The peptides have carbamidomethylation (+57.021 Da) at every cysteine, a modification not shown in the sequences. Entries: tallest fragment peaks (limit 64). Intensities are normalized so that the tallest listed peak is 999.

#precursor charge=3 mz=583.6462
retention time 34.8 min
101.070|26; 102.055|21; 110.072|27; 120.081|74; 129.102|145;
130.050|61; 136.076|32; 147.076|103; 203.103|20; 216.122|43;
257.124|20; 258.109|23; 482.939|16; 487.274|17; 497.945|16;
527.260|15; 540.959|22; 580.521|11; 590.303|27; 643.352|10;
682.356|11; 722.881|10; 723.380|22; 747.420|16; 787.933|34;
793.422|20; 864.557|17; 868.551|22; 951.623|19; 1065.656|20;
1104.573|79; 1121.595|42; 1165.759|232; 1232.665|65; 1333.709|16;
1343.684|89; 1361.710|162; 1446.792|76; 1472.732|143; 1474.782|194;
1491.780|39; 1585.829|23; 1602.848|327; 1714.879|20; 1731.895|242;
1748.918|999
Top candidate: FRAGSALNRMKELQQ (very strong, 99%)
Formula: C74H125N25O22S | Theoretical neutral mass: 1747.9152 Da | Precursor mass error: +0.9 ppm | Intensity explained: 64% | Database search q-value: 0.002 | Taxon: Mus musculus | Neutral mass: 1747.917 Da
Annotated peaks: 147.076 y1; 723.380 y13²⁺; 590.303 b6; 487.274 b9²⁺; 1104.573 b10; 1232.665 b11; 1361.710 b12; 1474.782 b13; 1602.848 b14; 130.050 y1-NH3; 257.124 y2-H2O; 258.109 y2-NH3; 1585.829 b14-NH3; 793.422 b14-NH3²⁺; 1333.709 a12; 1446.792 a13; 1748.918 precursor; 101.070 immonium Q; 102.055 immonium E; 120.081 immonium F

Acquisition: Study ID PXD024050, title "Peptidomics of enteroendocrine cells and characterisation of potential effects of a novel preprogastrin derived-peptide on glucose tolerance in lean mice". Species of origin: Mus musculus. The peptides under study were measured in the absence of a protease digestion step. Data acquired on Q Exactive.